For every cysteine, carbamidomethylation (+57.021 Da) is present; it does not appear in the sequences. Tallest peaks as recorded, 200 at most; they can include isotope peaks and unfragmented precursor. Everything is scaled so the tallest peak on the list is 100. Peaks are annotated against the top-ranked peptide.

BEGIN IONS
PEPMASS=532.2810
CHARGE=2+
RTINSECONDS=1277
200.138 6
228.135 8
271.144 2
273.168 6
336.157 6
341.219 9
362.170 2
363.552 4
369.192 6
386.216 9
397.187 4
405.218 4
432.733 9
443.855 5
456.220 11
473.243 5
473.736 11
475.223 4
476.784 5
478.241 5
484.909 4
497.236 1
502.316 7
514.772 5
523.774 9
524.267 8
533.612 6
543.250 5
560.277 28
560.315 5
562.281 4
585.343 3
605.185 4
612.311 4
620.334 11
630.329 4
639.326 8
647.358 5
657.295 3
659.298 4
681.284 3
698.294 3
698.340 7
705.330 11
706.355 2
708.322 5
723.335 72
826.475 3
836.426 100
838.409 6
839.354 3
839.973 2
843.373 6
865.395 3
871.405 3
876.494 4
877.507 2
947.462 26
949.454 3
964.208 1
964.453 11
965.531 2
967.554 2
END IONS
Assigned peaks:
  200.138 a2+
  228.135 b2+
  341.219 b3+
  362.170 y6++
  369.192 y3-NH3+
  386.216 y3+
  456.220 y4-NH3+
  473.243 y4+
  473.736 y8-H2O++
  523.774 parent-NH3++
  543.250 y5-NH3+
  560.277 y5+
  705.330 y6-H2O+
  723.335 y6+
  836.426 y7+
  947.462 y8-NH3+
Putative peptide: VQLYSSNPR
Chance of being right: 99%
PTMs: none; Elemental formula: C46H74N14O15; Theoretical neutral mass: 1062.5458 Da; Error: +1.5 ppm; Neutral mass: 1062.547 Da; Cleavage: one end was not made by the enzyme; Residues whose order the peaks leave open: V1-Q2, N7-R9

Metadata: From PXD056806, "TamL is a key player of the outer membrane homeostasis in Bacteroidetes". The origin of the sample is Flavobacterium johnsoniae. The peptides come from proteins digested with trypsin. The instrument used was timsTOF Pro.